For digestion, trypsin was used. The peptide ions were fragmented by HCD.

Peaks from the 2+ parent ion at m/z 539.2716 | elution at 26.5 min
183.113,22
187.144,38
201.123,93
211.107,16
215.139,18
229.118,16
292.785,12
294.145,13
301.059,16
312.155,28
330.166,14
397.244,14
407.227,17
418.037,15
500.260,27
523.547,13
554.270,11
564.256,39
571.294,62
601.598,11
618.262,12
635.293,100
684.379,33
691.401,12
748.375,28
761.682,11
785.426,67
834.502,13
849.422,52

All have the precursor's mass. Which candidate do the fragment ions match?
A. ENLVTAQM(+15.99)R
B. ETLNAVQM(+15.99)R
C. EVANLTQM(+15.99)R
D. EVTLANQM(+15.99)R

Answer: D

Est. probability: 99%
Fragment matches:
| m/z | ion |
|---|---|
| 564.26 | y4 |
| 635.29 | y5 |
| 748.38 | y6 |
| 849.42 | y7 |
| 229.12 | b2 |
| 330.17 | b3 |
| 500.26 | y4-CH4SO |
| 571.29 | y5-CH4SO |
| 618.26 | y5-NH3 |
| 684.38 | y6-CH4SO |
| 785.43 | y7-CH4SO |
| 211.11 | b2-H2O |
| 312.16 | b3-H2O |
| 201.12 | a2 |
| 187.14 | int(TL-CO) |
| 215.14 | int(TL) |